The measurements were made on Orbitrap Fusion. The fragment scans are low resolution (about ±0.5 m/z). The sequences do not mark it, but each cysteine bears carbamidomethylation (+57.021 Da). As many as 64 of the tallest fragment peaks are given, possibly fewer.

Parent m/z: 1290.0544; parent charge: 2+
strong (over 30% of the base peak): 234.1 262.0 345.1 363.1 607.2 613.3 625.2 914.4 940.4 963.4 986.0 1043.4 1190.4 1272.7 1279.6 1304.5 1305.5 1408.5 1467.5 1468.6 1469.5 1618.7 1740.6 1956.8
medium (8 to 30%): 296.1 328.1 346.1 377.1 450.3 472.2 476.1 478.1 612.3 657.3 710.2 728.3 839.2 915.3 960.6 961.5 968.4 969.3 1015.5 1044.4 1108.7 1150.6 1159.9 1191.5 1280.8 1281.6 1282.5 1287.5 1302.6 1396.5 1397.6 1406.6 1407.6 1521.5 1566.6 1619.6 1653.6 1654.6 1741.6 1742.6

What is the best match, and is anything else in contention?
NFTMDTESSVYNFEGEDYR(+10.01)EK(+8.01)
Assignment confidence: 0.99

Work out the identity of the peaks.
{"450.3": "y3+", "613.3": "y4+", "728.3": "y5+", "914.4": "y7+", "1043.4": "y8+", "1190.4": "y9+", "1304.5": "y10+", "1467.5": "y11+", "1566.6": "y12+", "1653.6": "y13+", "1740.6": "y14+", "986.0": "y16++", "1159.9": "y19++", "262.0": "b2+", "363.1": "b3+", "710.2": "b6+", "839.2": "b7+", "1287.5": "y10-NH3+", "1150.6": "y19-H2O++", "345.1": "b3-H2O+", "476.1": "b4-H2O+", "234.1": "a2+", "915.3": "y7+ iso1", "1044.4": "y8+ iso1", "1191.5": "y9+ iso1", "1305.5": "y10+ iso1", "1468.6": "y11+ iso1", "1654.6": "y13+ iso1", "1741.6": "y14+ iso1"}